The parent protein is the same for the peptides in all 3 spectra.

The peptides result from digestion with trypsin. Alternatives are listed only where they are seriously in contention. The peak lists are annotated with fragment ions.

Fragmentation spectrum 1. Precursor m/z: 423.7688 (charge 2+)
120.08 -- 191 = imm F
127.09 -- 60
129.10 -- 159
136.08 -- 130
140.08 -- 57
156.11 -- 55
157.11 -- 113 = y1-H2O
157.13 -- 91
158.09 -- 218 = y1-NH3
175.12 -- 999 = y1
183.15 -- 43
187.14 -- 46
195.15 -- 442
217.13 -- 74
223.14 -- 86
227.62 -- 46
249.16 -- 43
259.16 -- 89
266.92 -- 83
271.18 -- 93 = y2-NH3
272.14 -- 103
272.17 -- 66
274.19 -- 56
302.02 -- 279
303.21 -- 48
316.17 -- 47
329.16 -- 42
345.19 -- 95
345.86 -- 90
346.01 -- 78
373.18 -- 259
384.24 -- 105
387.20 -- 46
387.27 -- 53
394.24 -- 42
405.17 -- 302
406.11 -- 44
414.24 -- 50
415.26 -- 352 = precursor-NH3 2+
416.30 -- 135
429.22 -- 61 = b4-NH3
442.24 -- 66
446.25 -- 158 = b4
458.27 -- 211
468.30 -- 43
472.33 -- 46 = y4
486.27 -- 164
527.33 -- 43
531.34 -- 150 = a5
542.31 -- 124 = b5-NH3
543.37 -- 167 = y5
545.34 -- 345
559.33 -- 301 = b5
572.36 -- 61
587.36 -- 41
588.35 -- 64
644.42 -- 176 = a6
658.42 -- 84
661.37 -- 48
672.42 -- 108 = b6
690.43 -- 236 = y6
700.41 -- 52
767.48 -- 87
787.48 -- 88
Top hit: RFAALLR
Match confidence: 0.99
Other contenders: nothing close

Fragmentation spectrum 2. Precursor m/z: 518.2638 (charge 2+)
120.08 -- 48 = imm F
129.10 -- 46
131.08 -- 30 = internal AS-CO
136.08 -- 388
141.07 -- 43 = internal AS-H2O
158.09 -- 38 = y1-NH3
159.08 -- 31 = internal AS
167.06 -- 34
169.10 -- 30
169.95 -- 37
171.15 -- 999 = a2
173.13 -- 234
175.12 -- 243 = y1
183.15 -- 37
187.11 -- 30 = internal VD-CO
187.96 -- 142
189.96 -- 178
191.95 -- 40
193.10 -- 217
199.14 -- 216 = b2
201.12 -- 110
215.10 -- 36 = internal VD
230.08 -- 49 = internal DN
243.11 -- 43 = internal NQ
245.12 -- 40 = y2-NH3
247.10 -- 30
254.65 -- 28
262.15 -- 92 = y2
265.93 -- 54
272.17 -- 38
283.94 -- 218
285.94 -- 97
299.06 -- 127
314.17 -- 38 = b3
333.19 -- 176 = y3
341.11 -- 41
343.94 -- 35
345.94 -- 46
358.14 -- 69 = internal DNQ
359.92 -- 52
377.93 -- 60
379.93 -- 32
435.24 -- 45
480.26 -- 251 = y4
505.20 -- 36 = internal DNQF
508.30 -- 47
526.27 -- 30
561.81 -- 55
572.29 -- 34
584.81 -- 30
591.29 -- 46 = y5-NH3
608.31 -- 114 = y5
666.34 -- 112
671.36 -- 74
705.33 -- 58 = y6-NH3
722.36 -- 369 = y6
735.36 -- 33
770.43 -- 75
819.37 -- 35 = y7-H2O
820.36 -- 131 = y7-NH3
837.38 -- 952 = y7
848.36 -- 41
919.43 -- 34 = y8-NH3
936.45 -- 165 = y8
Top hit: VVDNQFASR
Match confidence: 0.99
Other contenders: nothing close

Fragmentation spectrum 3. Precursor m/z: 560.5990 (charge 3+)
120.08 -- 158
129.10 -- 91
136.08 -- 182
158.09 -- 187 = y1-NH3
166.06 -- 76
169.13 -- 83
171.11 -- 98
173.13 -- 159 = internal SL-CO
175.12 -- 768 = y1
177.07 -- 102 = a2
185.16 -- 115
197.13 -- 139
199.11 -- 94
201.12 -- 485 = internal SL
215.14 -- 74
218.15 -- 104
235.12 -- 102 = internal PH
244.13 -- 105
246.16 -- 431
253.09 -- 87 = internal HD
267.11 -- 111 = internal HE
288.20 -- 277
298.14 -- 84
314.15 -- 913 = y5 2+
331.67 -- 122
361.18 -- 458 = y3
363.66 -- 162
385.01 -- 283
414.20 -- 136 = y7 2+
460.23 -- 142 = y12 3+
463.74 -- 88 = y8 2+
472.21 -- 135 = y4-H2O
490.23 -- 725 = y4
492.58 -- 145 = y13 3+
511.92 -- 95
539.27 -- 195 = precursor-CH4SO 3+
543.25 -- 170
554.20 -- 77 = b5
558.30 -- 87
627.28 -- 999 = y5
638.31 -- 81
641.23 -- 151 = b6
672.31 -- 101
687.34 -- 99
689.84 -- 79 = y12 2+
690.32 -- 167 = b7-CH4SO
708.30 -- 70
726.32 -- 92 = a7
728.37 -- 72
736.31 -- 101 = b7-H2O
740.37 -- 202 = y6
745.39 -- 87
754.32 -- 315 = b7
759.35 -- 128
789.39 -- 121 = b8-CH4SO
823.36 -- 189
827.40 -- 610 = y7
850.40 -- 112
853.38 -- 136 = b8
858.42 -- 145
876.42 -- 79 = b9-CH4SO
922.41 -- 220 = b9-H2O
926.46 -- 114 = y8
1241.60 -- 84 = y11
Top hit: M[Oxidation]GPHDSLVSLHEGER
Match confidence: 0.99
Other contenders: nothing close

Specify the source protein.
Uncharacterized protein (PTSG_10041, F2UPC1, Salpingoeca rosetta).

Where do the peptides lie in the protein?
MGPHDSLVSLHEGER (535-549), VVDNQFASR (575-583), RFAALLR (681-687).

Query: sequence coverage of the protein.
Sequence coverage is 3% (31 of 915 residues).